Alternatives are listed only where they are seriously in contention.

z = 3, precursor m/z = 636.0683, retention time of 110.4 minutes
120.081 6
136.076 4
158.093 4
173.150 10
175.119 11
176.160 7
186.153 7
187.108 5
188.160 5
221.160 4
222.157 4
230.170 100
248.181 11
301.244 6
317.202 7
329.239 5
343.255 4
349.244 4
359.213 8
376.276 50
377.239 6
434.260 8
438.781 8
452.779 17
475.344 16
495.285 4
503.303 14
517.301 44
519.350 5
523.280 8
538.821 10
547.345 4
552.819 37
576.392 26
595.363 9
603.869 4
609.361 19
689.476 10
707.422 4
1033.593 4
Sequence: (tmt)-SK(tmt)TEEALITVK(tmt), probability 99%
Modified residues: a TMT 6/10/11-plex tag on the N-terminus, a TMT 6/10/11-plex tag on K2 and a TMT 6/10/11-plex tag on K11 | Monoisotopic mass: 1905.1755 Da | Error: +4.0 ppm | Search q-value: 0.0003 | Observed mass: 1905.183 Da
Fragment ions: 230.170: whole tag; 376.276: y1; 517.301: b5++; 552.819: b6++; 576.392: y3; 609.361: b7++; 452.779: b4++; 475.344: y2; 689.476: y4; 317.202: b1; 707.422: b9-H2O++; 1033.593: b5

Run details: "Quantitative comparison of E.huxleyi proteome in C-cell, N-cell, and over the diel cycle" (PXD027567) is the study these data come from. Sample organism: Emiliania huxleyi. The digest was prepared with trypsin. The peptide ions were fragmented by HCD; the mass spectrometer was Q Exactive HF.